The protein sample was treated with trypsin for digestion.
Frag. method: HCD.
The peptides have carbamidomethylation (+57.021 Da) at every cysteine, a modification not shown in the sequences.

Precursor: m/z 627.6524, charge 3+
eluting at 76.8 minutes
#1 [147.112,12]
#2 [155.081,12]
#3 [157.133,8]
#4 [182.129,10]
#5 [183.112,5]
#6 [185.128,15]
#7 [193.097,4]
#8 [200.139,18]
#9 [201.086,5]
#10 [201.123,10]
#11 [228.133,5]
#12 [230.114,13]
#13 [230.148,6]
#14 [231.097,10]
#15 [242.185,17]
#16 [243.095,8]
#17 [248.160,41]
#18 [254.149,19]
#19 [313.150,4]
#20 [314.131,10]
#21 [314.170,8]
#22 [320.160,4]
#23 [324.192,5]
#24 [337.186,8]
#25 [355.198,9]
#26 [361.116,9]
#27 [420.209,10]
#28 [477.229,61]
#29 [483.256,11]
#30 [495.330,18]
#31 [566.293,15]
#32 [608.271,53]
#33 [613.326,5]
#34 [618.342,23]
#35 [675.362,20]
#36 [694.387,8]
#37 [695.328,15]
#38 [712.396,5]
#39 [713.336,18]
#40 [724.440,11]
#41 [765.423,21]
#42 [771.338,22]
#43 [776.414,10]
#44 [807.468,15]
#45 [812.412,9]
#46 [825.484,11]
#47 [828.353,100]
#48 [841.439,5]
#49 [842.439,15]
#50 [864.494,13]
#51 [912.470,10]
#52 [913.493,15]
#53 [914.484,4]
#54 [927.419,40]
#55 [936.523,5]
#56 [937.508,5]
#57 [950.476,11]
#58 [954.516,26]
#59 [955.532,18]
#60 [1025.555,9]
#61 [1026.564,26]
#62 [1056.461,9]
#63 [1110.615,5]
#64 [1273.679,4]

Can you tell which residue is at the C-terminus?
Lysine [K].

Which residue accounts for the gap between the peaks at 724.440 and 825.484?
The peaks are 101.044 apart, matching threonine (T) with residue mass 101.048.

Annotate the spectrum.
y8	828.353
y5	477.229
y6	608.271
y2	248.160
y9	927.419
b9	954.516
y7	771.338
internal-PGV	254.149
b5	495.330
b2	242.185
b8-H2O	807.468
y5-H2O++	230.114
y1	147.112
internal-PG	155.081
b7	724.440
internal-PGVTQ	483.256
b8	825.484
y4	420.209
internal-VT	201.123
internal-TE	231.097
internal-PGVT	355.198
internal-MGGD	361.116
y10	1056.461
y2-H2O	230.148
b9-NH3	937.508
b9-H2O	936.523
internal-VT-H2O	183.112
b11	1110.615
internal-VGY	320.160
b12	1273.679

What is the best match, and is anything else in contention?
KLPGVTQTEVGYMGGDTK - confident